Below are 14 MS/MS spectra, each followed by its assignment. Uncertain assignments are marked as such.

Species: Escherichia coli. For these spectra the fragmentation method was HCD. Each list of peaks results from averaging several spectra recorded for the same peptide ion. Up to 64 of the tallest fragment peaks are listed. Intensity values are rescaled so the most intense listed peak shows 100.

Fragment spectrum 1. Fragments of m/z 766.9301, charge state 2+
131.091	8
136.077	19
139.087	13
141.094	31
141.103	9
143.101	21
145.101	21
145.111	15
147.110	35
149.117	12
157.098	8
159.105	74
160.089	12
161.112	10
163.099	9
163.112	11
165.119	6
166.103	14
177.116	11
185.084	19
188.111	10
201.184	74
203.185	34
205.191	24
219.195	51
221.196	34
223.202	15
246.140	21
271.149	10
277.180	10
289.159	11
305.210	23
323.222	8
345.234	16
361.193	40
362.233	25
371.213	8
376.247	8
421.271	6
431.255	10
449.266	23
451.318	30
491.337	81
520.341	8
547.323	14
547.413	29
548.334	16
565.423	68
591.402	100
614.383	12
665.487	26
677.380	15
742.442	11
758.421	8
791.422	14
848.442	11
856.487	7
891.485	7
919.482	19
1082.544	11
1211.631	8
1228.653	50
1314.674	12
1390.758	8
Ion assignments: 451.318: y1; 614.383: y2; 742.442: y4; 856.487: y5; 362.233: b1; 449.266: b2; 548.334: b3; 677.380: b4; 791.422: b5; 848.442: b6; 919.482: b7; 1082.544: b8; 431.255: b2-H2O; 421.271: a2; 520.341: a3; 891.485: a7; 758.421: prec-NH3²⁺; 136.077: imm Y; 305.210: intact tag
Sequence: [iTRAQ8plex]-GSVENGAYK[iTRAQ8plex]
Match probability: 0.99

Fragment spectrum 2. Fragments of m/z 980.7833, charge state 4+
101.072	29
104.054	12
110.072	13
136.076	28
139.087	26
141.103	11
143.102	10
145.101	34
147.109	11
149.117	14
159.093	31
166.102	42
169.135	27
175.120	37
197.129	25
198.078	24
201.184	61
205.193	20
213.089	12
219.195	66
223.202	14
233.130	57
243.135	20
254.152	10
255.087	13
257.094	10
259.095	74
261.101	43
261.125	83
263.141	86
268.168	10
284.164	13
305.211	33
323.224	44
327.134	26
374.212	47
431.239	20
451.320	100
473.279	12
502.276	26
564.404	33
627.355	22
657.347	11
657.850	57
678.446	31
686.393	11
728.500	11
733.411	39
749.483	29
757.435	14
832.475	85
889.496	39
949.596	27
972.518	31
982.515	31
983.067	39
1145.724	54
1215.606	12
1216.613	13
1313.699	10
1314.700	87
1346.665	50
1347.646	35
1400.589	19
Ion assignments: 451.320: y1; 564.404: y2; 678.446: y3; 749.483: y4; 949.596: y6; 1145.724: y8; 733.411: b4; 832.475: b5; 889.496: b6; 1314.700: b10; 254.152: int(VGP); 284.164: int(PVS); 327.134: int(PN[Deamidated]N); 374.212: int(PYI); 473.279: int(VPYI); 101.072: imm Q; 136.076: imm Y; 305.211: intact tag
Sequence: [iTRAQ8plex]-GIEEVGPN[Deamidated]NVPYIVATITSN[Deamidated]SAGGQPVSLANLK[iTRAQ8plex]
Match probability: 0.50
Lower-ranked matches: [iTRAQ8plex]-GIEEVGPNN[Deamidated]VPYIVATITSN[Deamidated]SAGGQPVSLANLK[iTRAQ8plex] 0.40
These differ only in where the modification sits.

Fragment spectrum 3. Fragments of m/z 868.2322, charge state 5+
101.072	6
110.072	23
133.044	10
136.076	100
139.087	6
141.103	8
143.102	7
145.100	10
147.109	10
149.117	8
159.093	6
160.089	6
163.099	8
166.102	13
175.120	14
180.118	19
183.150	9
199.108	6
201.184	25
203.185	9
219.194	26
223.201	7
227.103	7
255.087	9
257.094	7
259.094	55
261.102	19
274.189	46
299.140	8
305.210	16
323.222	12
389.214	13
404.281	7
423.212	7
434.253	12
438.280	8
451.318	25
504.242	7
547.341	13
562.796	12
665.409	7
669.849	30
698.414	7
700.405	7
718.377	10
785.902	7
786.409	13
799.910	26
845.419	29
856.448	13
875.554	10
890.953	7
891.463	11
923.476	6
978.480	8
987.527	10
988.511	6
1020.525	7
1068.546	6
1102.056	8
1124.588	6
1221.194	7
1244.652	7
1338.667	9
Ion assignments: 175.120: y1; 274.189: y2; 389.214: y3; 504.242: y4; 845.419: y7; 423.212: y7²⁺; 434.253: b1; 547.341: b2; 987.527: b6; 1124.588: b7; 562.796: b7²⁺; 1338.667: b9; 669.849: b9²⁺; 718.377: b10²⁺; 799.910: b11²⁺; 856.448: b12²⁺; 101.072: imm Q; 110.072: imm H; 133.044: imm C(cam); 136.076: imm Y; 305.210: intact tag
Sequence: [iTRAQ8plex]-EIPDEVHVDPYLC[Carbamidomethyl]TYYYEINNQK[iTRAQ8plex]PPFN[Deamidated]DVR
Match probability: 0.90

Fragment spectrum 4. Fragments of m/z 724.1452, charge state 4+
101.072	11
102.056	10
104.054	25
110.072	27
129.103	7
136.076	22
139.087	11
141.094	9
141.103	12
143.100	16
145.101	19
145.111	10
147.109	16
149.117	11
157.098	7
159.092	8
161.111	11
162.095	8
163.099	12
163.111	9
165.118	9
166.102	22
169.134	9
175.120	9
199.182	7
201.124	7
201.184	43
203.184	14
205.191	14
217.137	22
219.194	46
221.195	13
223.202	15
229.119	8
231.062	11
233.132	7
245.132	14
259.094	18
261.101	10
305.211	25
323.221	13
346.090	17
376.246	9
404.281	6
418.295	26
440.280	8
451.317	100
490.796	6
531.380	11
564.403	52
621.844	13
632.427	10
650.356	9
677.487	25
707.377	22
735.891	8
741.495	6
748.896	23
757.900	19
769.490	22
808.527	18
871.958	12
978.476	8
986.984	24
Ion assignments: 451.317: y1; 564.403: y2; 677.487: y3; 808.527: y4; 418.295: b1; 531.380: b2; 632.427: b3; 769.490: b4; 490.796: b6²⁺; 621.844: b8²⁺; 650.356: b9²⁺; 707.377: b10²⁺; 757.900: b11²⁺; 871.958: b13²⁺; 986.984: b15²⁺; 376.246: b4-H2O²⁺; 748.896: b11-H2O²⁺; 978.476: b15-NH3²⁺; 741.495: a4; 201.124: int(LD-CO); 217.137: int(IM-CO); 229.119: int(LD); 231.062: int(DN[Deamidated]); 245.132: int(IM); 346.090: int(DN[Deamidated]D); 104.054: imm M; 110.072: imm H; 305.211: intact tag
Sequence: [iTRAQ8plex]-IITHPNFN[Deamidated]GNTLDN[Deamidated]DIMLIK[iTRAQ8plex]
Match probability: 0.95

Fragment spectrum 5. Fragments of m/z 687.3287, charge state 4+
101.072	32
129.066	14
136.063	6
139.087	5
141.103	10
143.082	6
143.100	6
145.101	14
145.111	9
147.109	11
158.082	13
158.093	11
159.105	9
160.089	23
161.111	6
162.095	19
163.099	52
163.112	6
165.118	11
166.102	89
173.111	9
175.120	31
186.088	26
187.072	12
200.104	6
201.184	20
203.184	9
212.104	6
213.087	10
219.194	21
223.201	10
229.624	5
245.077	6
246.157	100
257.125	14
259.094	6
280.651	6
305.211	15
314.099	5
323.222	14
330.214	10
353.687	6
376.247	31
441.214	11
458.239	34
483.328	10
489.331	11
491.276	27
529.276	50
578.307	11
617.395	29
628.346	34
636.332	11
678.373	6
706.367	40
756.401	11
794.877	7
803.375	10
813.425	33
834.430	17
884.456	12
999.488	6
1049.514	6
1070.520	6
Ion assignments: 175.120: y1; 246.157: y2; 458.239: y4; 229.624: y4²⁺; 529.276: y5; 628.346: y6; 756.401: y7; 813.425: y8; 884.456: y9; 999.488: y10; 1070.520: y11; 376.247: b1; 491.276: b2; 578.307: b3; 706.367: b5; 834.430: b6; 1049.514: b8; 158.093: y1-NH3; 441.214: y4-NH3; 678.373: a5; 129.066: int(GA); 143.082: int(AA); 186.088: int(GQ); 187.072: int(AD); 200.104: int(AQ); 213.087: int(PD); 257.125: int(GAQ); 101.072: imm Q; 305.211: intact tag
Sequence: [iTRAQ8plex]-ADSGAQTNN[Deamidated]GQANAAADAGQVAPDAR
Match probability: 0.80
Lower-ranked matches: [iTRAQ8plex]-ADSGAQTNNGQAN[Deamidated]AAADAGQVAPDAR 0.10
These differ only in where the modification sits.

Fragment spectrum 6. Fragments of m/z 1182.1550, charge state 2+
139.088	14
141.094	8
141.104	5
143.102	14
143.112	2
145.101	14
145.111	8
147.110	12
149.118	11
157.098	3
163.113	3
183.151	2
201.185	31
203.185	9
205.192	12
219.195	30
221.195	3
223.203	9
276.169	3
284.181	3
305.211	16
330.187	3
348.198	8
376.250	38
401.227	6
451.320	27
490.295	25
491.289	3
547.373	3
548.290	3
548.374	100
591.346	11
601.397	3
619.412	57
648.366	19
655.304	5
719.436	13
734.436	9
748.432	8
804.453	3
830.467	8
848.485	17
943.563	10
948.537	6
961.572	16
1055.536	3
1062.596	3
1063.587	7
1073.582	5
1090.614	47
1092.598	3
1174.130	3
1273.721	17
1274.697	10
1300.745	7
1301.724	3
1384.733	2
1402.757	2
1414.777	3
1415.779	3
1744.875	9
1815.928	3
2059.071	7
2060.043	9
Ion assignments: 451.320: y1; 548.374: y2; 619.412: y3; 734.436: y4; 1063.587: y7; 1273.721: y9; 1402.757: y10; 376.250: b1; 490.295: b2; 591.346: b3; 648.366: b4; 848.485: b6; 961.572: b7; 1090.614: b8; 1300.745: b10; 1414.777: b11; 1815.928: b15; 601.397: y3-H2O; 1384.733: y10-H2O; 830.467: b6-H2O; 943.563: b7-H2O; 1073.582: b8-NH3; 157.098: int(GV); 655.304: int(PINSQN[Deamidated]); 305.211: intact tag; 1415.779: b11 M+1
Sequence: [iTRAQ8plex]-ANTGVTLEPINSQN[Deamidated]APK[iTRAQ8plex]
Match probability: 0.95

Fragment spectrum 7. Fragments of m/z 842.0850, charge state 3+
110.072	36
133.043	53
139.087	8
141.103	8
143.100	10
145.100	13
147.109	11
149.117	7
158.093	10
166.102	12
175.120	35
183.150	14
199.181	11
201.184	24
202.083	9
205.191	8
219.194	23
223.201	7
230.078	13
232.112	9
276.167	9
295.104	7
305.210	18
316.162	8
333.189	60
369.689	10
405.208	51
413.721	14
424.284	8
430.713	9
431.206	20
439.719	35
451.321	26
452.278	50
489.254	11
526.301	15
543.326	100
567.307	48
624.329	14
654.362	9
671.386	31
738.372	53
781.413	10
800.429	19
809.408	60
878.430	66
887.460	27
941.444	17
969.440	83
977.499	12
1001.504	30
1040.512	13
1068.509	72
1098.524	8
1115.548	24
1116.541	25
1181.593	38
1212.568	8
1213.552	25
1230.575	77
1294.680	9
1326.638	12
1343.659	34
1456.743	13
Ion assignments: 175.120: y1; 276.167: y2; 333.189: y3; 543.326: y5; 671.386: y6; 800.429: y7; 887.460: y8; 1001.504: y9; 1115.548: y10; 1230.575: y11; 1343.659: y12; 1456.743: y13; 452.278: b1; 567.307: b2; 624.329: b3; 738.372: b4; 809.408: b5; 969.440: b6; 1068.509: b7; 1181.593: b8; 1294.680: b9; 158.093: y1-NH3; 316.162: y3-NH3; 526.301: y5-NH3; 654.362: y6-NH3; 1098.524: y10-NH3; 1212.568: y11-H2O; 1213.552: y11-NH3; 1326.638: y12-NH3; 424.284: a1; 781.413: a5; 941.444: a6; 1040.512: a7; 202.083: int(NS); 230.078: int(N[Deamidated]N); 133.043: imm C(cam); 305.210: intact tag; 1116.541: y10 M+1
Sequence: [iTRAQ8plex]-FDGNAC[Carbamidomethyl]VLLN[Deamidated]NNSEQPIGTR
Match probability: 0.70
Lower-ranked matches: [iTRAQ8plex]-FDGNAC[Carbamidomethyl]VLLNN[Deamidated]NSEQPIGTR 0.30
These differ only in where the modification sits.

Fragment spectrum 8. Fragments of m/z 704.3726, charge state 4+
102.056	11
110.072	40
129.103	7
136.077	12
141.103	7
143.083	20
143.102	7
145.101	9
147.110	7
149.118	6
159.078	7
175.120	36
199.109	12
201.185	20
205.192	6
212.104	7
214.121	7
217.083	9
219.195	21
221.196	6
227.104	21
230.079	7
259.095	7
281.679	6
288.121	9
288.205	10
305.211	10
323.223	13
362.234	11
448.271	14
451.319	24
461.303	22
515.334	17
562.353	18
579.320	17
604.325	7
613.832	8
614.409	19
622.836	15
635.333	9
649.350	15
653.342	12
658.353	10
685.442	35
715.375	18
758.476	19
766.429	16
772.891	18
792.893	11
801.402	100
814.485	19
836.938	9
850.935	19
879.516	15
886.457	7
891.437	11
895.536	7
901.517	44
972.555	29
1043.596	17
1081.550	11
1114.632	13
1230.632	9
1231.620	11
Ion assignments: 175.120: y1; 288.205: y2; 515.334: y4; 614.409: y5; 685.442: y6; 814.485: y7; 901.517: y8; 972.555: y9; 1043.596: y10; 1114.632: y11; 362.234: b1; 461.303: b2; 562.353: b3; 758.476: b5; 895.536: b6; 448.271: b6²⁺; 579.320: b8²⁺; 622.836: b9²⁺; 658.353: b10²⁺; 715.375: b11²⁺; 772.891: b12²⁺; 801.402: b13²⁺; 850.935: b14²⁺; 886.457: b15²⁺; 613.832: b9-H2O²⁺; 649.350: b10-H2O²⁺; 792.893: b13-NH3²⁺; 143.083: int(AA); 159.078: int(SA); 199.109: int(TP); 214.121: int(VN); 217.083: int(SE); 230.079: int(ND); 288.121: int(ASE); 102.056: imm E; 110.072: imm H; 305.211: intact tag
Sequence: [iTRAQ8plex]-GVTPVHFDSANDGVAAASEAVNLLR
Match probability: 0.99

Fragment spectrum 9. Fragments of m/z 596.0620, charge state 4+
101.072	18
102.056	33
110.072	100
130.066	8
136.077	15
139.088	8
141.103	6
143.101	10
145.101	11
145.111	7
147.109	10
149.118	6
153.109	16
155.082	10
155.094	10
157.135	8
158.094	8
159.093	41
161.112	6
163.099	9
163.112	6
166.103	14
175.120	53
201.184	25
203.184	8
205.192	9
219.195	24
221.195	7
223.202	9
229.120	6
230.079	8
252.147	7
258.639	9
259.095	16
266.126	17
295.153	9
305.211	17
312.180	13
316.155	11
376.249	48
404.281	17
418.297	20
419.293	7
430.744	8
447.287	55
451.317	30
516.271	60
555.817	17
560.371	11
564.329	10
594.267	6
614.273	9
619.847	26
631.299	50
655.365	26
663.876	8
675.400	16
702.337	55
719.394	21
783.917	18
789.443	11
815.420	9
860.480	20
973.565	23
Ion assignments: 175.120: y1; 312.180: y2; 516.271: y4; 258.639: y4²⁺; 631.299: y5; 316.155: y5²⁺; 702.337: y6; 815.420: y7; 376.249: b1; 447.287: b2; 560.371: b3; 675.400: b4; 789.443: b5; 860.480: b6; 973.565: b7; 555.817: b8²⁺; 619.847: b9²⁺; 655.365: b10²⁺; 719.394: b11²⁺; 783.917: b12²⁺; 158.094: y1-NH3; 295.153: y2-NH3; 614.273: y5-NH3; 419.293: a2; 229.120: int(ID); 230.079: int(DN); 266.126: int(HQ); 101.072: imm Q; 102.056: imm E; 110.072: imm H; 305.211: intact tag
Sequence: [iTRAQ8plex]-AAIDNAIHQAQELAN[Deamidated]GFHR
Match probability: 0.99

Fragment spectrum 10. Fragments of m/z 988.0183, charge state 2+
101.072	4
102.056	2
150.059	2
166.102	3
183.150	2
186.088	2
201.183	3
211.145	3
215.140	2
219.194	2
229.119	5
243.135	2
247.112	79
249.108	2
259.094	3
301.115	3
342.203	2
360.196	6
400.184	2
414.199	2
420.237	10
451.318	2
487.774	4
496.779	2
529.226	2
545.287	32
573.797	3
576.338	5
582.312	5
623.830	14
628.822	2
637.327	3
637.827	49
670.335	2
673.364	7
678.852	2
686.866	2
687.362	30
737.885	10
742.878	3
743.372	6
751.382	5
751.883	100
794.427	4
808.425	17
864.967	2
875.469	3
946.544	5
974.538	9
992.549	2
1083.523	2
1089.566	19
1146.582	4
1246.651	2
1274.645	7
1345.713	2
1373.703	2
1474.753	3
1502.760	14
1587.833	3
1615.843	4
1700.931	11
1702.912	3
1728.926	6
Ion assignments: 150.059: y1; 247.112: y2; 360.196: y3; 420.237: b1; 576.338: b2; 875.469: b5; 974.538: b6; 1089.566: b7; 545.287: b7²⁺; 1146.582: b8; 573.797: b8²⁺; 1274.645: b9; 637.827: b9²⁺; 1373.703: b10; 687.362: b10²⁺; 1502.760: b11; 751.883: b11²⁺; 1615.843: b12; 808.425: b12²⁺; 1728.926: b13; 864.967: b13²⁺; 628.822: b9-H2O²⁺; 678.852: b10-NH3²⁺; 742.878: b11-H2O²⁺; 743.372: b11-NH3²⁺; 946.544: a6; 1246.651: a9; 1345.713: a10; 1474.753: a11; 1587.833: a12; 1700.931: a13; 183.150: int(LP-CO); 186.088: int(GQ); 211.145: int(LP); 215.140: int(EI-CO); 229.119: int(VE); 243.135: int(EI); 301.115: int(N[Deamidated]GQ); 342.203: int(VEI); 400.184: int(VN[Deamidated]GQ); 414.199: int(GQVE); 101.072: imm Q; 102.056: imm E
Sequence: [iTRAQ8plex]-DRPMAVN[Deamidated]GQVEILPM
Match probability: 0.99

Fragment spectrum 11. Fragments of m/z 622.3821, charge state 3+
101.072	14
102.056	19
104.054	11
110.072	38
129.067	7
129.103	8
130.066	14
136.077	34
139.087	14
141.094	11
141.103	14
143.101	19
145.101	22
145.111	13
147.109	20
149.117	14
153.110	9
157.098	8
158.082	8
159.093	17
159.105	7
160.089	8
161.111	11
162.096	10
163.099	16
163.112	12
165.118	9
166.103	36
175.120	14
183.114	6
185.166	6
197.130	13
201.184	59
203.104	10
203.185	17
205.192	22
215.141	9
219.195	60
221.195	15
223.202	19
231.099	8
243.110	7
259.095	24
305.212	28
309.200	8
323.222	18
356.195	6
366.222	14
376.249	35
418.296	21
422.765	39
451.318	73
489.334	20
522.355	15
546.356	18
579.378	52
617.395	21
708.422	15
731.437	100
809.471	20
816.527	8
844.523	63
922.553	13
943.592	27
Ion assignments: 451.318: y1; 522.355: y2; 579.378: y3; 708.422: y4; 809.471: y5; 922.553: y6; 376.249: b1; 489.334: b2; 546.356: b3; 617.395: b4; 731.437: b5; 844.523: b6; 943.592: b7; 816.527: a6; 243.110: int(GAN); 356.195: int(LGAN); 102.056: imm E; 305.212: intact tag
Sequence: [iTRAQ8plex]-ALGANLVLTEGAK[iTRAQ8plex]
Match probability: 0.99

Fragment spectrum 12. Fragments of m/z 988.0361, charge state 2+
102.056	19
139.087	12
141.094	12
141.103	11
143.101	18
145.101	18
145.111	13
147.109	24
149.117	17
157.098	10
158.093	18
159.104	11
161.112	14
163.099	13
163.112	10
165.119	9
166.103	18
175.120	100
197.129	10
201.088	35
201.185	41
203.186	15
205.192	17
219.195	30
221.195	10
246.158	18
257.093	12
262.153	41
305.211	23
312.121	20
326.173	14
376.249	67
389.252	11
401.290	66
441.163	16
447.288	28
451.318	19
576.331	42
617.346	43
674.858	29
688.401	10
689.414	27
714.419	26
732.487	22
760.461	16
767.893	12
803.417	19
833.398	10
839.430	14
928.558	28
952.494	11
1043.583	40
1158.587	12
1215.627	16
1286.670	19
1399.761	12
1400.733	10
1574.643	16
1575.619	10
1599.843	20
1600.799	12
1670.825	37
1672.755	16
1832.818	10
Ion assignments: 175.120: y1; 389.252: y3; 714.419: y6; 928.558: y8; 1043.583: y9; 1158.587: y10; 1215.627: y11; 1286.670: y12; 1399.761: y13; 1599.843: y15; 376.249: b1; 447.288: b2; 576.331: b3; 689.414: b4; 760.461: b5; 158.093: y1-NH3; 326.173: int(PVE); 102.056: imm E; 305.211: intact tag
Sequence: [iTRAQ8plex]-AAELAGN[Deamidated]DTIPVEITR
Match probability: 0.99

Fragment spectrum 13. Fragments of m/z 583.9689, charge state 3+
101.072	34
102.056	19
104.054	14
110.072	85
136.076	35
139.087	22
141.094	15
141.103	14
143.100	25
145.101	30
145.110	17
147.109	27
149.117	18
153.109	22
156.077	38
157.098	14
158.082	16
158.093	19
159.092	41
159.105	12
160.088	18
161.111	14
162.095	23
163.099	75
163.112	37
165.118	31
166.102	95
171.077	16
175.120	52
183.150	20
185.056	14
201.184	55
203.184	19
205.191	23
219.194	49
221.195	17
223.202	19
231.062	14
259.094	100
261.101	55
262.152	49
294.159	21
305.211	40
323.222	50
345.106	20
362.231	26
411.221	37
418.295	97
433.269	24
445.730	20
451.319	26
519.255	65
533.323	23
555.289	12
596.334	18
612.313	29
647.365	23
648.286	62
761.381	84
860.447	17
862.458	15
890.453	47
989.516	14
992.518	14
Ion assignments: 175.120: y1; 262.152: y2; 519.255: y5; 648.286: y6; 761.381: y7; 860.447: y8; 418.295: b1; 647.365: b3; 890.453: b5; 989.516: b6; 158.093: y1-NH3; 862.458: a5; 345.106: int(NDN[Deamidated]); 101.072: imm Q; 102.056: imm E; 305.211: intact tag
Sequence: [iTRAQ8plex]-INDN[Deamidated]QVIEGAESR
Match probability: 0.50
Lower-ranked matches: [iTRAQ8plex]-IN[Deamidated]DNQVIEGAESR 0.45
These differ only in where the modification sits.

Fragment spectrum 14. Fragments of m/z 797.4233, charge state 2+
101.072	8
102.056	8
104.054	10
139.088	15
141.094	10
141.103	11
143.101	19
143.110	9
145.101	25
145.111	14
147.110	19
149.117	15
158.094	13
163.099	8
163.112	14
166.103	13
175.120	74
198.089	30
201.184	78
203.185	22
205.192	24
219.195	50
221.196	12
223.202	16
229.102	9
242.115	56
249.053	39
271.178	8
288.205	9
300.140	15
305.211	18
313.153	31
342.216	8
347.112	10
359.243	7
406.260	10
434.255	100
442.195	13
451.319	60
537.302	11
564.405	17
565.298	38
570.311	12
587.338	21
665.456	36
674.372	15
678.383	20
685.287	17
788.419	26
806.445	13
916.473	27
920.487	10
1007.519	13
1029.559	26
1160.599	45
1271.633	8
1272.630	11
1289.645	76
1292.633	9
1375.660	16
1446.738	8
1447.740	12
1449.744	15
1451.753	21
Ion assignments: 175.120: y1; 288.205: y2; 359.243: y3; 587.338: y5; 674.372: y6; 788.419: y7; 916.473: y8; 1029.559: y9; 1160.599: y10; 434.255: b1; 565.298: b2; 678.383: b3; 806.445: b4; 920.487: b5; 1007.519: b6; 158.094: y1-NH3; 271.178: y2-NH3; 342.216: y3-NH3; 570.311: y5-NH3; 406.260: a1; 537.302: a2; 229.102: int(PM); 300.140: int(PMA); 101.072: imm Q; 102.056: imm E; 104.054: imm M; 305.211: intact tag
Sequence: [iTRAQ8plex]-EMLQNSPMALR
Match probability: 0.99